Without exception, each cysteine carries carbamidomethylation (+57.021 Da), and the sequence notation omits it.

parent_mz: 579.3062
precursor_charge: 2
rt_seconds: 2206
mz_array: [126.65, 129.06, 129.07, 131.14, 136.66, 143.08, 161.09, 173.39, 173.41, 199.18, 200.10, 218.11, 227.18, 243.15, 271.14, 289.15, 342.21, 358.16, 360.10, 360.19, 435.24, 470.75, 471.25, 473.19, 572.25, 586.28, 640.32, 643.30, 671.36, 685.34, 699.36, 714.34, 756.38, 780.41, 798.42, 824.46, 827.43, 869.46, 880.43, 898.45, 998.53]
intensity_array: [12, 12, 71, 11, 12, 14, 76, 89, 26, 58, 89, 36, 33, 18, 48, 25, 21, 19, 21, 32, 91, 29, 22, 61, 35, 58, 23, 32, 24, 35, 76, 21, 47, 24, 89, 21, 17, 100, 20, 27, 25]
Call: LLDEDLVAAGAA (prob. 0.99)
Elemental formula: C50H84N12O19
Error: +0.2 ppm
Backbone bonds with an ion: 9 of 11
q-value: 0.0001
Protein: Large ribosomal subunit protein uL1 (rplA, A0A0D8FYQ8)
Species: Ferrimicrobium acidiphilum
Neutral mass: 1156.598 Da
Order taken from the database: none
Fragment annotation: 129.07: int. AG, 143.08: y2-18, 161.09: y2, 199.18: a2, 200.10: y3-18, 218.11: y3, 227.18: b2, 271.14: y4-18, 289.15: y4, 342.21: b3, 360.10: int. DED, 360.19: y5, 471.25: b4, 473.19: int. LDED, 586.28: b5, 699.36: b6, 780.41: b7-18, 798.42: b7, 869.46: b8

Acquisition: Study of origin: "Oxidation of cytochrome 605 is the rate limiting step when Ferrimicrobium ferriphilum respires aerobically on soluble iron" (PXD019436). The sample analysed here came from Ferrimicrobium acidiphilum DSM 19497. Sample conditions: run type: fraction series; strain: DSM 19497; material: cells; fraction: basic reverse phase fraction 06. Digestion enzyme: trypsin. Fragmentation was carried out by HCD, with Orbitrap Fusion as the instrument.